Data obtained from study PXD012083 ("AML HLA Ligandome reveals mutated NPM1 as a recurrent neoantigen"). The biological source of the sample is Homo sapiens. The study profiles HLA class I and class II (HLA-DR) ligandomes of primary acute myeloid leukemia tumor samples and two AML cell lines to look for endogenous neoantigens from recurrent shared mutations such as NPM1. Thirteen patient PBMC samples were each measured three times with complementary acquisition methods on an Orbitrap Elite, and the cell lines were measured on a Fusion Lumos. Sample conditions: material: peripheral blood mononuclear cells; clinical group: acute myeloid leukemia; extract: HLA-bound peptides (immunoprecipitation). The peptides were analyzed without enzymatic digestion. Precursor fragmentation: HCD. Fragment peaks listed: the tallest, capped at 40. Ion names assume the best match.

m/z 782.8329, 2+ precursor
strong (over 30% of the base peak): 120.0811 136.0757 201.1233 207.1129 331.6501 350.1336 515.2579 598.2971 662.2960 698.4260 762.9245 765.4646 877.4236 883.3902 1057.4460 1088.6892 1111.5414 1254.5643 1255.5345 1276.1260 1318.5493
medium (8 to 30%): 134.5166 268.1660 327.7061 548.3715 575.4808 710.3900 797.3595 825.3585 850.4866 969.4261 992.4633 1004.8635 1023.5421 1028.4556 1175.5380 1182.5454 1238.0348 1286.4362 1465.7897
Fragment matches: 515.2579: b5, 662.2960: b6 +M[Oxidation], 825.3585: b7 +Y, 969.4261: b9 +GS, 1318.5493: b12 +SFD, 598.2971: b6-64, 797.3595: a7, 350.1336: int SFD, 120.0811: immonium F, 136.0757: immonium Y
Assignment: RSAAEM[Oxidation]YGSSFDLD
Confidence in the match: 90%
Theoretical neutral mass: 1563.6511 Da; Share of listed intensity explained: 33%; Cleavages seen: 5 of 13; Observed mass: 1563.651 Da; Residues the ladder does not order: R1-E5, G8-S9, S10-D12, L13-D14